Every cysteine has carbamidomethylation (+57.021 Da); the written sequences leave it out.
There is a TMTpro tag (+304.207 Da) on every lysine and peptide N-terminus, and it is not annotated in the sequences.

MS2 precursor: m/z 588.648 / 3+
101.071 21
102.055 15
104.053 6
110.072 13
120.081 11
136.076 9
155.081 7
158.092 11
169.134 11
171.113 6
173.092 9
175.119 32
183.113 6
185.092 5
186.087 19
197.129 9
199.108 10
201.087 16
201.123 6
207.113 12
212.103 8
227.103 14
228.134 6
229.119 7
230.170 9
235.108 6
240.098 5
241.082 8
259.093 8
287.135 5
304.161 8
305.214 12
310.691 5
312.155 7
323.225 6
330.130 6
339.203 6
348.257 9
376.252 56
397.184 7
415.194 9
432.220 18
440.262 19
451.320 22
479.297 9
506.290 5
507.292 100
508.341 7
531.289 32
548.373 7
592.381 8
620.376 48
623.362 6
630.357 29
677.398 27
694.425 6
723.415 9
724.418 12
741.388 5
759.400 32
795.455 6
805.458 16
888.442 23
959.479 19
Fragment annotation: 101.071 is immonium Q, 102.055 is immonium E, 104.053 is immonium M, 158.092 is y1-NH3, 171.113 is int LG, 173.092 is int AE-CO, 175.119 is y1, 186.087 is int GQ, 201.087 is int AE, 201.123 is int EV-CO, 228.134 is int VQ, 229.119 is int EV, 241.082 is int EE-H2O, 259.093 is int EE, 287.135 is y2-NH3, 304.161 is y2, 305.214 is intact tag, 330.130 is int AEE, 348.257 is a1, 376.252 is b1, 415.194 is y3-NH3, 432.220 is y3, 479.297 is a2, 507.292 is b2, 531.289 is y4, 592.381 is a3, 620.376 is b3, 630.357 is y5, 677.398 is b4, 741.388 is y6-H2O, 759.400 is y6, 805.458 is b5, 888.442 is y7, 959.479 is y8
Putative peptide: AMLGQAEEVVQER, probability 0.99
Mods: only the fixed ones
Chemical formula: C68[13C]7H127N19[15N]2O25S
Monoisotopic mass: 1762.9208 Da
Matched intensity: 71%
Backbone bonds with an ion: 12 of 12
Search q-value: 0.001
Observed mass: 1762.922 Da
Order not shown by the fragments: none

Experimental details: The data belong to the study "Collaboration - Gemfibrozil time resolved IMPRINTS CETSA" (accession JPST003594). Material from Homo sapiens was analysed. Sample conditions: strain: PC3; fraction: 5. The protease used was trypsin. Acquired on Q Exactive with HCD.